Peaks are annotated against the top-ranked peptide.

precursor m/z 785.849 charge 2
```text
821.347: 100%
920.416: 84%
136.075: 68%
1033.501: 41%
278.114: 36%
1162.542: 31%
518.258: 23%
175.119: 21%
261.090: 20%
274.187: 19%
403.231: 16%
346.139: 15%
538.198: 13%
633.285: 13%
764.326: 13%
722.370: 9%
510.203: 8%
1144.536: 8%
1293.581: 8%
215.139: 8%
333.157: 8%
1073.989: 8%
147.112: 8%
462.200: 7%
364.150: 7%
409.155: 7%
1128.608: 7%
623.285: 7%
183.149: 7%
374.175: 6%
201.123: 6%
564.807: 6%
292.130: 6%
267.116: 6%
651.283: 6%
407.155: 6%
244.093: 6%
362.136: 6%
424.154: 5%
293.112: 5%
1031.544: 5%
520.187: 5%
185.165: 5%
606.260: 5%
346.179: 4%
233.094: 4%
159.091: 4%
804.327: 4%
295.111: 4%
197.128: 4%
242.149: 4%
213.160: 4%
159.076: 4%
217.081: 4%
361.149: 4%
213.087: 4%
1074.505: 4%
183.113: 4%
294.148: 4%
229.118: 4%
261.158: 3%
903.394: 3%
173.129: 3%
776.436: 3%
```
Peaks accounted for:
136.075,Imm-Y
175.119,y1
185.165,internal IV-CO
201.123,internal EV-CO
213.160,internal IV
229.118,internal EV
233.094,internal ME-CO
261.090,internal ME
267.116,internal YM-CO
274.187,y2
278.114,b3
295.111,internal YM
374.175,internal MEI
403.231,y3
409.155,b4
424.154,internal YME
510.203,a5
518.258,y4
520.187,b5-H2O
538.198,b5
623.285,a6
633.285,y5
651.283,b6
764.326,y6
804.327,y7-NH3
821.347,y7
903.394,y8-NH3
920.416,y8
1033.501,y9
1144.536,y10-H2O
1162.542,y10
1293.581,y11
Call: GGYMEIVGMDN[Deamidated]EVR
Chance of being right: 99%
Modifications: deamidation on N11 | Formula: C65H103N17O24S2 | Theoretical neutral mass: 1569.6803 Da | Explained intensity: 77% | Stretches of unproven order: G1-Y3

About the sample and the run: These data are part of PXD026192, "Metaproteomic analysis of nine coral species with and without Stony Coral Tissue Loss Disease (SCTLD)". Recorded for this sample: organism: Pseudodiploria clivosa; material: coral nubbin (tissue with skeleton). Protein digestion was performed with trypsin. The data come from Orbitrap Fusion Lumos.